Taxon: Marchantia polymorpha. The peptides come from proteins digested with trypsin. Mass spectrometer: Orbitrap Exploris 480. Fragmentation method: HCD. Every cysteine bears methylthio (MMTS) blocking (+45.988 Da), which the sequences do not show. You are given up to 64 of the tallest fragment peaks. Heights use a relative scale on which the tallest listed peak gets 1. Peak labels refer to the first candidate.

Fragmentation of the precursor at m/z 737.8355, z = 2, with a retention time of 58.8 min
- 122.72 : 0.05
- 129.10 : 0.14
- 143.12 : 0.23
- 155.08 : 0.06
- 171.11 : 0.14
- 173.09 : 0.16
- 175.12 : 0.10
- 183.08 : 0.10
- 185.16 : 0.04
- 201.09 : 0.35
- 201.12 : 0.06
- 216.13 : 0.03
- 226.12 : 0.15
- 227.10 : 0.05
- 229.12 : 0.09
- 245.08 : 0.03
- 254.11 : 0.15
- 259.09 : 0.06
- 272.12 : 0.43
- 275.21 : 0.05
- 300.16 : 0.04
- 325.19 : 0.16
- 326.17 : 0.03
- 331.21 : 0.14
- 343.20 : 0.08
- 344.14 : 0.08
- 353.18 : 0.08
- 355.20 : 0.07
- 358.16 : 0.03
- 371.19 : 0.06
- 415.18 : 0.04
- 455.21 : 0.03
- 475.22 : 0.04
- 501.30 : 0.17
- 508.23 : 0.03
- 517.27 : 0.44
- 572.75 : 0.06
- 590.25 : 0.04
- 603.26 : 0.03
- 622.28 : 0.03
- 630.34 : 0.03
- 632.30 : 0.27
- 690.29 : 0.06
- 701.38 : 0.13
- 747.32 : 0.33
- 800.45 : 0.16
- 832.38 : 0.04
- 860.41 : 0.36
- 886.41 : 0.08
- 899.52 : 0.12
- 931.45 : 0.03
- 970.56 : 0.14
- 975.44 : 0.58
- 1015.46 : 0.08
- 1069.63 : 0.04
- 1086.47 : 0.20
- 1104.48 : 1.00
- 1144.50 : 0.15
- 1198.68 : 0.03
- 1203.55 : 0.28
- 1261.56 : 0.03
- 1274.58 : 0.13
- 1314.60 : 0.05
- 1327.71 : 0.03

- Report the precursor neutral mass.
  By the relation M = (m/z − 1.00728) × 2, M is 1473.656 Da.

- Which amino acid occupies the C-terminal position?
  Arginine, R.

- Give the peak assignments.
  y1 +R at 175.12 | y3 +GV at 331.21 | y5 +GE at 517.27 | y6 +D at 632.30 | y7 +D at 747.32 | y8 +L at 860.41 | y9 +D at 975.44 | y10 +E at 1104.48 | y11 +V at 1203.55 | y12 +A at 1274.58 | b2 +EA at 201.09 | b3 +A at 272.12 | b4 +V at 371.19 | y10-H2O at 1086.47 | b2-H2O at 183.08 | b3-H2O at 254.11 | b4-H2O at 353.18 | a2 at 173.09 | a4 at 343.20 | int. AV-CO at 143.12 | int. AV at 171.11 | int. VE-CO at 201.12 | int. VE at 229.12 | int. ED at 245.08 | int. AVE at 300.16 | int. VED at 344.14 | int. EDL at 358.16 | int. AVED at 415.18

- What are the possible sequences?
  EAAVEDLDDGEGVR - 99%
Likely co-fragmented peptide: SKEEESPVEEVAVVAEPEKK (3+, m/z 738.38): b2 at 216.13 | y2 at 275.21 | y4 at 501.30 | b5 at 603.26 | y5 at 630.34 | b6 at 690.29 | y6 at 701.38 | y7 at 800.45 | b8 at 886.41 | y8 at 899.52 | y9 at 970.56 | b9 at 1015.46 | y10 at 1069.63 | b10 at 1144.50 | b12 at 1314.60 | y12 at 1327.71